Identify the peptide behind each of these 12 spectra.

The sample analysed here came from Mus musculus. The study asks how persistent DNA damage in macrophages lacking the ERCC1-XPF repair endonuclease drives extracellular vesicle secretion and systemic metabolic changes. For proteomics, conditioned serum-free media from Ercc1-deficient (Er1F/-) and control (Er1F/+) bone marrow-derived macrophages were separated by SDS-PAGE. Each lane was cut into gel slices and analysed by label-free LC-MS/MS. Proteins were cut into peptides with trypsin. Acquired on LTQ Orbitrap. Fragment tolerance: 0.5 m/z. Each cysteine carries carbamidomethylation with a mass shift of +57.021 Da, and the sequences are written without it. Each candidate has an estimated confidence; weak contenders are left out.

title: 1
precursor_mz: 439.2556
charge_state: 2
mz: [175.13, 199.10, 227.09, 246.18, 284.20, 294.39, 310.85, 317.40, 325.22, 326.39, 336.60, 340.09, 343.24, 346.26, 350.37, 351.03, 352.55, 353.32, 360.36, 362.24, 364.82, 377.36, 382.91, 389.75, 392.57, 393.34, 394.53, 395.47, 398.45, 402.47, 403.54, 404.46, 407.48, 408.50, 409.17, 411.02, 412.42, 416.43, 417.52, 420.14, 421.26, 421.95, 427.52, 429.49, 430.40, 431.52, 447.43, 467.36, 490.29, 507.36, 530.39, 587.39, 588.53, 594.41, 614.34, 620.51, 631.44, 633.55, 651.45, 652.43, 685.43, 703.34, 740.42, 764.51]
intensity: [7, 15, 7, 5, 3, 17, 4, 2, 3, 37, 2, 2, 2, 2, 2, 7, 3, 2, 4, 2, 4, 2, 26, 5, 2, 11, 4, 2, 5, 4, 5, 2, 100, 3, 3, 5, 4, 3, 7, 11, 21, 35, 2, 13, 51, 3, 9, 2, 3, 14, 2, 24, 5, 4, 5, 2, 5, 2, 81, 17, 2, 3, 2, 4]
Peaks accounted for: y6 (651.45), parent-H2O²⁺ (430.40), y6²⁺ (326.39), y7²⁺ (382.91), y6 isotope (652.43), a2 (199.10), y4 (447.43), b2 (227.09), y1 (175.13), y5 (594.41), y7 (764.51), y3 (360.36), b7 (703.34), b3 (284.20), b7-H2O (685.43)
Sequence: LLGM(+15.99)SGKR
Match probability: 99%
Cleavages seen: 6 of 7; Observed mass: 876.497 Da

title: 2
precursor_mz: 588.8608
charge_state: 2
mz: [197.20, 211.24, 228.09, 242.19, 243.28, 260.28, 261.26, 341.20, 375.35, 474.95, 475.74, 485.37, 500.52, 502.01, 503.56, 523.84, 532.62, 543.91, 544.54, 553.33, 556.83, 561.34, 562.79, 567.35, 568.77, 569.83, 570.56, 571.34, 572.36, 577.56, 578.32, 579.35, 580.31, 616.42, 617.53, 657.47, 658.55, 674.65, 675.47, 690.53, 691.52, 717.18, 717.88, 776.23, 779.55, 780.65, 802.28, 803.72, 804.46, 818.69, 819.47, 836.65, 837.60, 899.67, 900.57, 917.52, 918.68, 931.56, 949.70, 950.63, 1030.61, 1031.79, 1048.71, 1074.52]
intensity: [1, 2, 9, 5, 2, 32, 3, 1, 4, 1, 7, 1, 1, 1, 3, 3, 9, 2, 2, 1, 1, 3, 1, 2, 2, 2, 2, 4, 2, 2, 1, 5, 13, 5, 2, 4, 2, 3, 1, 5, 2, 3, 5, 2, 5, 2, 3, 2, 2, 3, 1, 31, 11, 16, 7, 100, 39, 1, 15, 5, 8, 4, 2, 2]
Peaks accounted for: b8 (917.52), b8 isotope (918.68), y2 (260.28), y7 (836.65), b8-H2O (899.67), y8 (949.70), y7 isotope (837.60), b2 (228.09), y9²⁺ (532.62), b9 (1030.61), y6 (779.55), y2-H2O (242.19), y8 isotope (950.63), y5 (616.42), b6-NH3 (657.47), y3 (375.35), b9 isotope (1031.79), b6 (674.65), b5 (561.34), y4 (503.56), y7-H2O (818.69), b5-NH3 (544.54), y6 isotope (780.65), b6-NH3 isotope (658.55), y5 isotope (617.53), b6 isotope (675.47)
Sequence: LNIGYIKDLK
Match probability: 99%
Cleavages seen: 9 of 9; Observed mass: 1175.707 Da

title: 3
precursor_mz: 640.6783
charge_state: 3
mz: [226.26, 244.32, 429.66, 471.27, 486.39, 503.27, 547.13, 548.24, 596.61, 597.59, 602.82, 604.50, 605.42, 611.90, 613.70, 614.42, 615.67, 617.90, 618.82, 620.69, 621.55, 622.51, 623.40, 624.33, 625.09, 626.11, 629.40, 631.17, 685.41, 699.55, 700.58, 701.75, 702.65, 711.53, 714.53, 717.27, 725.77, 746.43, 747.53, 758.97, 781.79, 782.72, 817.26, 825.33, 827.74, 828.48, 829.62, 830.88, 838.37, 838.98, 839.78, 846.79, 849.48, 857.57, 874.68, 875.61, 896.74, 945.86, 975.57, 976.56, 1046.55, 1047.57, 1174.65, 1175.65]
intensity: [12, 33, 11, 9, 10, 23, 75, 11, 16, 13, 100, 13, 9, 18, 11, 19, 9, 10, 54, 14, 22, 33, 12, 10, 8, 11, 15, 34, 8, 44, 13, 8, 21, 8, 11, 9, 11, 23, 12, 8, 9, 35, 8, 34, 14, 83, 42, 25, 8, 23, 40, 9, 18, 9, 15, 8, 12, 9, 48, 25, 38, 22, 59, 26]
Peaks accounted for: b7 (828.48), y9²⁺ (547.13), b10 (1174.65), b8 (975.57), b6 (699.55), b7 isotope (829.62), b9 (1046.55), b13²⁺ (782.72), y2 (244.32), b10 isotope (1175.65), b8 isotope (976.56), y6 (746.43), b14²⁺ (838.98), b9 isotope (1047.57), y12-H2O²⁺ (702.65), y7 (874.68), b6 isotope (700.58), y6 isotope (747.53), y2-H2O (226.26), b12²⁺ (725.77), y7-NH3 (857.57), y14²⁺ (846.79), y4 or a4 (471.27), y12²⁺ (711.53), y7 isotope (875.61)
Sequence: DLNRAEEFAQKFNIPK
Match probability: 99%
Cleavages seen: 10 of 15; Observed mass: 1919.013 Da

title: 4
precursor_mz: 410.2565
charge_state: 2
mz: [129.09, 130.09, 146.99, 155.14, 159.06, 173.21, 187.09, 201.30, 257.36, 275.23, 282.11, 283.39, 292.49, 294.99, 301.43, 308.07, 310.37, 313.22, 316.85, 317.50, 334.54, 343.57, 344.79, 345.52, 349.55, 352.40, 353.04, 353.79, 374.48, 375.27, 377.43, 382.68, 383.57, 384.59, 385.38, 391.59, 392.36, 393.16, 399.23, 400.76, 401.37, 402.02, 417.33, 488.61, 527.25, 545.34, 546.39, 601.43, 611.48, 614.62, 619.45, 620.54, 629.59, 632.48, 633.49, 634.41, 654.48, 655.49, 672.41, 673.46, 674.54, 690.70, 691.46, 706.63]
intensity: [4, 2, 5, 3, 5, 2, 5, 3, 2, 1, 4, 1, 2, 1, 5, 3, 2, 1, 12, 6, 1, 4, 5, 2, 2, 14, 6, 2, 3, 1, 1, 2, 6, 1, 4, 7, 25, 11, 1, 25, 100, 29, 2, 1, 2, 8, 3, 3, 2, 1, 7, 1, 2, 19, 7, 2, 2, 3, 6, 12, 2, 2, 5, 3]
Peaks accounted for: parent-H2O²⁺ (401.37), b6 (673.46), b5 (545.34), y5 (619.45), y3-H2O (385.38), y5-H2O (601.43), b5 isotope (546.39), b6-H2O (655.49), b2 (201.30), b4 (417.33), b6 isotope (674.54), y5 isotope (620.54)
Sequence: LSTDKKK
Match probability: 95%
Cleavages seen: 4 of 6; Observed mass: 818.498 Da

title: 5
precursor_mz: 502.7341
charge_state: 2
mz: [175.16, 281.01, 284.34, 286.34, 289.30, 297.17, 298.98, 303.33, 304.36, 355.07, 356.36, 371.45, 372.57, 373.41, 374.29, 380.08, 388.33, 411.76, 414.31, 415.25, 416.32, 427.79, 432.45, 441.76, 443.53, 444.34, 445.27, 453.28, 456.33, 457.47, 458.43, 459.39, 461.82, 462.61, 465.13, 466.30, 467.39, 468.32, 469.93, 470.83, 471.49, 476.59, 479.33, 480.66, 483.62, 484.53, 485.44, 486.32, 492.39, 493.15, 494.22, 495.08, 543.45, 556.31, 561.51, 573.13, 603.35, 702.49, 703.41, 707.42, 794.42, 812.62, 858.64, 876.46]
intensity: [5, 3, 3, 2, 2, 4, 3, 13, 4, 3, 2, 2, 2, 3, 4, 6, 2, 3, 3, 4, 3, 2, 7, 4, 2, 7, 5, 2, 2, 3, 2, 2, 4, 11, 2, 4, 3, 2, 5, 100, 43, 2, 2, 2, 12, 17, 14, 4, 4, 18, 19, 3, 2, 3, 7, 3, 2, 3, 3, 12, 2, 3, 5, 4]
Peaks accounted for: parent-H2O²⁺ (494.22), y2 (303.33), b4 (444.34), y3 (432.45), y4 (561.51), b7 (858.64), b6 (702.49), b5-NH3 (556.31), y2-NH3 (286.34), y4-H2O (543.45)
Sequence: (-17.03)-QANM(+15.99)EERK
Match probability: 99%
Cleavages seen: 4 of 7; Observed mass: 1003.454 Da

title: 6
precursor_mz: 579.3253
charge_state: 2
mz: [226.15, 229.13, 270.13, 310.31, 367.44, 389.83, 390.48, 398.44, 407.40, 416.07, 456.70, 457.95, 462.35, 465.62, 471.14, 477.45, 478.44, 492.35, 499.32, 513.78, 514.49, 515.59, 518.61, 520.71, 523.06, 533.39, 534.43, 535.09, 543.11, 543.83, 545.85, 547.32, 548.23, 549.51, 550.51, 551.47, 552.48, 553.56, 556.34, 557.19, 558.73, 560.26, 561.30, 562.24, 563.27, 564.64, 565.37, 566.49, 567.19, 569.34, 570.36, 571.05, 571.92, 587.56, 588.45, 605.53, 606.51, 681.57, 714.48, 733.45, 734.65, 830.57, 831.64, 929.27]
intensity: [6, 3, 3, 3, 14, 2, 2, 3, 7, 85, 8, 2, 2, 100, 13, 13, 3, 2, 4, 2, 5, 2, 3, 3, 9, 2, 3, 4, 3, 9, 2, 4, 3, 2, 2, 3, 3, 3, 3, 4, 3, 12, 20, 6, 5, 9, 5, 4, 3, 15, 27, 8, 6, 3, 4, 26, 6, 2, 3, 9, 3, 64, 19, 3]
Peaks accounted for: y8²⁺ (465.62), y7²⁺ (416.07), y7 (830.57), parent-H2O²⁺ (570.36), y5 (605.53), y7 isotope (831.64), y6²⁺ (367.44), y4 (477.45), y6 (733.45), y9²⁺ (523.06), b4-H2O (407.40), y5 isotope (606.51), y5-NH3 (588.45), y4 isotope (478.44), b3-H2O (310.31), b2 (229.13), b6 (681.57), y3 (390.48)
Sequence: LDVPKQSSQR
Match probability: 99%
Cleavages seen: 7 of 9; Observed mass: 1156.636 Da

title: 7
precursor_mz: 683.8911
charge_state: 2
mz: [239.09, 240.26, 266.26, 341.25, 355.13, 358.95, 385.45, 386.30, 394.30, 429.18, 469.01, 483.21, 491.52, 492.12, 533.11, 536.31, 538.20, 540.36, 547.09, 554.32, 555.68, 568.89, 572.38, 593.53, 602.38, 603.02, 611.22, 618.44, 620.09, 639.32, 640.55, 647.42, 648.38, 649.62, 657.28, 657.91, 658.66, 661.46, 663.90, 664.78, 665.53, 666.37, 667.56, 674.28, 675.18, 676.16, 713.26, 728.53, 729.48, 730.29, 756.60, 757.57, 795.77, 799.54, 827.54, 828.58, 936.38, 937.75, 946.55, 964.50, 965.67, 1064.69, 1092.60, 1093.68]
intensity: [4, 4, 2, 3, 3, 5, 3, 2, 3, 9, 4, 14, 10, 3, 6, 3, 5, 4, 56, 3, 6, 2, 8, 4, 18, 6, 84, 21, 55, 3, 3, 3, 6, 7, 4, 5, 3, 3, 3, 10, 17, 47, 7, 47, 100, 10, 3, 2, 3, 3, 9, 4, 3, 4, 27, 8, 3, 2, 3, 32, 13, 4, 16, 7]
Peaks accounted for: parent-H2O²⁺ (675.18), y5 or b11²⁺ (611.22), b10²⁺ (547.09), b9 (964.50), b8 (827.54), y6-NH3 (665.53), b10 (1092.60), b9²⁺ (483.21), b9 isotope (965.67), b7 (756.60), b8 isotope (828.58), b5 (572.38), b10 isotope (1093.68), a8 (799.54), b7 isotope (757.57), y4 (540.36), b9-H2O (946.55), b5-H2O (554.32)
Sequence: RAQSELAAHQKK
Match probability: 95%
Cleavages seen: 5 of 11; Observed mass: 1365.768 Da

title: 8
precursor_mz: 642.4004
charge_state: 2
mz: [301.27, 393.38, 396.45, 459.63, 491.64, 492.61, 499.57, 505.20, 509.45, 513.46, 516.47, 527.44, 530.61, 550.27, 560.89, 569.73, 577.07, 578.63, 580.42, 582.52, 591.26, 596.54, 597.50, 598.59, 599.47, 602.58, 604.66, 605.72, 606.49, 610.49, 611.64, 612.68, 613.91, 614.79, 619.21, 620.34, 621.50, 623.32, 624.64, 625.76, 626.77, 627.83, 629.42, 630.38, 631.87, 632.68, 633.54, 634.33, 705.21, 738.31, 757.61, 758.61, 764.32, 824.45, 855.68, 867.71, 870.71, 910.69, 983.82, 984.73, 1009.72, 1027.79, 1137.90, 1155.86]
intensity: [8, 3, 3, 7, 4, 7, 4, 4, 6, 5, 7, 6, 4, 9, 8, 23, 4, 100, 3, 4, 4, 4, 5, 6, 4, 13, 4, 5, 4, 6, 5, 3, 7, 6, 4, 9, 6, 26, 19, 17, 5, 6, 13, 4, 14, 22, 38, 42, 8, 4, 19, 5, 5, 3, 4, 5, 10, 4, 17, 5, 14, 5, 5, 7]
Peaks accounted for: y10²⁺ (578.63), parent-NH3²⁺ (634.33), parent-H2O²⁺ (633.54), b10²⁺ or y10-H2O²⁺ (569.73), y6 (757.61), y8 (983.82), b9 (1009.72), y7 (870.71), y9²⁺ (550.27), b3 (301.27), y10 (1155.86), b5-H2O (509.45), b5 (527.44), y4-NH3 (513.46), y8 isotope (984.73), y6 isotope (758.61), b8 (910.69), y4 (530.61), b4-H2O (396.45)
Sequence: KGDLLLNRVQK
Match probability: 99%
Cleavages seen: 8 of 10; Observed mass: 1282.786 Da

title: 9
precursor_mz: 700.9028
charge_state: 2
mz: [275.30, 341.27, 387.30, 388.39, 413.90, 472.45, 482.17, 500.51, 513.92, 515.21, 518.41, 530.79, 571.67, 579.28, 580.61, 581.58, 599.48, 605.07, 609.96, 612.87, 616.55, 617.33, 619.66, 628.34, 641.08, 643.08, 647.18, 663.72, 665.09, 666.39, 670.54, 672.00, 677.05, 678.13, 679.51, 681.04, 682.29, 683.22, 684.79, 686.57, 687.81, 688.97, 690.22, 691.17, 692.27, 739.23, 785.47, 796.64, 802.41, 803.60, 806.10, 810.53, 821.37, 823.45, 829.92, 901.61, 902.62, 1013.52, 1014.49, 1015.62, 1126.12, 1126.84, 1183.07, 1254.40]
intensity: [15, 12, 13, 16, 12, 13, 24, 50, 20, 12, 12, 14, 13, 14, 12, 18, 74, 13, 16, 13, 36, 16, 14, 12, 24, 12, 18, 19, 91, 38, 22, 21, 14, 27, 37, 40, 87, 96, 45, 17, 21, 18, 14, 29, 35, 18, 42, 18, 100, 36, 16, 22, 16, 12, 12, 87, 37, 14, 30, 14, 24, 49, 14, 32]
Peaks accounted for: y7 (802.41), y8 (901.61), b6 (599.48), b5 (500.51), b10 (1126.84), b7 (785.47), y8 isotope (902.62), y6 (616.55), y7 isotope (803.60), parent-H2O²⁺ (692.27), y9 (1014.49), y4 (388.39), y3 (275.30), y9 isotope (1015.62), b9 (1013.52), b4 (387.30), a5 (472.45)
Sequence: SGELLVWDLLGAK
Match probability: 99%
Cleavages seen: 6 of 12; Observed mass: 1399.791 Da

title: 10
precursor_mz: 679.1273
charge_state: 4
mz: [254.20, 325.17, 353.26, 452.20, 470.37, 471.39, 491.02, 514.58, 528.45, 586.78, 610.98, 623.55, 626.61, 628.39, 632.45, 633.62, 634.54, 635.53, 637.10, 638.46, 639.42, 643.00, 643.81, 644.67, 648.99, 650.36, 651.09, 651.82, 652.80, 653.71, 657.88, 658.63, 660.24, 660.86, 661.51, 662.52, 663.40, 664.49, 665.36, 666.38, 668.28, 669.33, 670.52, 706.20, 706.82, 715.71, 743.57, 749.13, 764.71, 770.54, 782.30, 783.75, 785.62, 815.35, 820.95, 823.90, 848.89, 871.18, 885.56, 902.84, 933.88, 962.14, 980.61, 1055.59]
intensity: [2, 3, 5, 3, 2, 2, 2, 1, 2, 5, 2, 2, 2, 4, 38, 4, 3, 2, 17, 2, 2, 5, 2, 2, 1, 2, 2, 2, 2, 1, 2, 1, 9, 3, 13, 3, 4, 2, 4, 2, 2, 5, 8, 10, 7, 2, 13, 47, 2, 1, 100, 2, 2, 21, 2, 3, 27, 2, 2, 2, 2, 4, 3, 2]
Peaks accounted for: y19³⁺ (749.13), y5 (632.45), y22³⁺ (848.89), y18³⁺ or y12-H2O²⁺ (706.20), b7 (669.33), b4-H2O (353.26), y5 isotope (633.62), b5-H2O (452.20), y15²⁺ (885.56), b3-H2O (254.20)
Sequence: GLTVVQAFQELVEPKKQDAESLQR
Match probability: 90%
Cleavages seen: 5 of 23; Observed mass: 2712.480 Da

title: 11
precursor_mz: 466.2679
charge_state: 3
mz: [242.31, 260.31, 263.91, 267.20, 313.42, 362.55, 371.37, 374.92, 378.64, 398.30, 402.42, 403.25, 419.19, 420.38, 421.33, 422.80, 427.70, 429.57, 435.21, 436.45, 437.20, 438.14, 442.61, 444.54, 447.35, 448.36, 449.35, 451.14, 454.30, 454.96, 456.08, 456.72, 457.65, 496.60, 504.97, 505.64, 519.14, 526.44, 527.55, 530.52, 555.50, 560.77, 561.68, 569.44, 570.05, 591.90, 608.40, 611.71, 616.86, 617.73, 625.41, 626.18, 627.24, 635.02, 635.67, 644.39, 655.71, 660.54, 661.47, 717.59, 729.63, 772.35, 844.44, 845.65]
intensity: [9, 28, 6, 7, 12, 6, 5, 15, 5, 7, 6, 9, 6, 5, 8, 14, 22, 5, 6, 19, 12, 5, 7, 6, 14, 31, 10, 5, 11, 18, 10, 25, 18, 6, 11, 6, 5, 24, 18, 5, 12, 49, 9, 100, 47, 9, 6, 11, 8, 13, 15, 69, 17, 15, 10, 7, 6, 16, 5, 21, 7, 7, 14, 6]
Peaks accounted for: b10²⁺ (569.44), b11²⁺ (626.18), b10-H2O²⁺ or b10-NH3²⁺ (560.77), y2 (260.31), y4 (526.44), b8²⁺ (436.45), y5 (625.41), y5²⁺ (313.42), b9²⁺ (504.97), y2-H2O (242.31), b7 (772.35), b6 (644.39), y11²⁺ (655.71), y5-NH3 (608.40), b5 (530.52), y3-H2O (371.37)
Sequence: SGAKWNKVHELK
Match probability: 99%
Cleavages seen: 8 of 11; Observed mass: 1395.782 Da

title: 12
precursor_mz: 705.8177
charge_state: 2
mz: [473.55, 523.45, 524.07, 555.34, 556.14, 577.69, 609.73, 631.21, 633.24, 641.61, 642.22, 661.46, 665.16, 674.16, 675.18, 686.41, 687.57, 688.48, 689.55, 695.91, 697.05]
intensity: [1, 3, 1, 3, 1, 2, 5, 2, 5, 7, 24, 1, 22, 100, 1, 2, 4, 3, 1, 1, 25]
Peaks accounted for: parent-H2O²⁺ (697.05), y6-NH3 (642.22), y9²⁺ (555.34)
Sequence: EGDRM(+15.99)M(+15.99)GEQVAR
Match probability: 90%
Cleavages seen: 1 of 11; Observed mass: 1409.621 Da